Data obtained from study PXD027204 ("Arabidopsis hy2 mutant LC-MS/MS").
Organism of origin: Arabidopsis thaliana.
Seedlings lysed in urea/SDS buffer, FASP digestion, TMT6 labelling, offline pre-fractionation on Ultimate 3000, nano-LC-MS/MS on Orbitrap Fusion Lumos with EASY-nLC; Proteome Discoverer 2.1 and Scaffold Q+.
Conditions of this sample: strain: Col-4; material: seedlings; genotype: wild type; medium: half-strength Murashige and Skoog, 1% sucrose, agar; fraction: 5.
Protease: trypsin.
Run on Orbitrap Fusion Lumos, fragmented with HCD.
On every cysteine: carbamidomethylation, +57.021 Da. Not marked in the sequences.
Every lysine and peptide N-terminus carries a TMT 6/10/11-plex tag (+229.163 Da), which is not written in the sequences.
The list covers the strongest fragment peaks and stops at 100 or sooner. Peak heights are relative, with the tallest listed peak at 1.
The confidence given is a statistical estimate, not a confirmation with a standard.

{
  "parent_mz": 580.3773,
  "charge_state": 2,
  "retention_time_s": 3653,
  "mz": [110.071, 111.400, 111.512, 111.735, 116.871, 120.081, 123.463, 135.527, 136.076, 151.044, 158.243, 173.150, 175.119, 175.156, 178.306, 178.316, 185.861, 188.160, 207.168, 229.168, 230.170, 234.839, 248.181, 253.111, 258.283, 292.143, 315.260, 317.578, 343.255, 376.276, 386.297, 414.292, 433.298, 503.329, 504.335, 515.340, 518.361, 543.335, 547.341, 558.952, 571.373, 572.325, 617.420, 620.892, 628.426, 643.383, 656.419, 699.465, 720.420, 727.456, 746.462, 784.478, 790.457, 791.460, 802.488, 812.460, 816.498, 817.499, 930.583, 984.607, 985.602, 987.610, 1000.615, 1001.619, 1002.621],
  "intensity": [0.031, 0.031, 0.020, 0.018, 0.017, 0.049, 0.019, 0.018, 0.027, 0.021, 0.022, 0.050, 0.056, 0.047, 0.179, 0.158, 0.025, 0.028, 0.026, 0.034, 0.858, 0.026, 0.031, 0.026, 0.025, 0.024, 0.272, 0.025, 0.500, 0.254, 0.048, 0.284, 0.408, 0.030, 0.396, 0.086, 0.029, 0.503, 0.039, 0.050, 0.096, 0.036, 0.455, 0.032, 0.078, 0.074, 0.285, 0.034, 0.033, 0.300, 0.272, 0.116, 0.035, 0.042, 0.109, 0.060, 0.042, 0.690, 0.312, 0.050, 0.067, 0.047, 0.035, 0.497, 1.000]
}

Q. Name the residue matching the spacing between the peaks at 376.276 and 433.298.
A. Between the peaks lies a gap of 57.022, matching glycine (G), for which the residue mass is 57.021.

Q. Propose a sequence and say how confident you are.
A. LAELAGK - 99%

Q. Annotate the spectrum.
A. y1 at 376.276 | y2 at 433.298 | y3 at 504.335 | y4 at 617.420 | y5 at 746.462 | y6 at 817.499 | b1 at 343.255 | b2 at 414.292 | b3 at 543.335 | b4 at 656.419 | b5 at 727.456 | b6 at 784.478 | a1 at 315.260 | a2 at 386.297 | a3 at 515.340 | a4 at 628.426 | a5 at 699.465 | parent-H2O++ at 571.373 | intact tag at 230.170

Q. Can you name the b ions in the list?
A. b1, b2, b3, b4, b5 and b6.

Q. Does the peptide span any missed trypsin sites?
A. The peptide contains none.

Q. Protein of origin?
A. Nitrilase 2 (NIT2, P32962), residues 103 to 109 (other genes whose proteins hold it: 6).

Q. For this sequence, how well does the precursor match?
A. That is an error of +1.9 ppm, since the calculated m/z is 580.3762.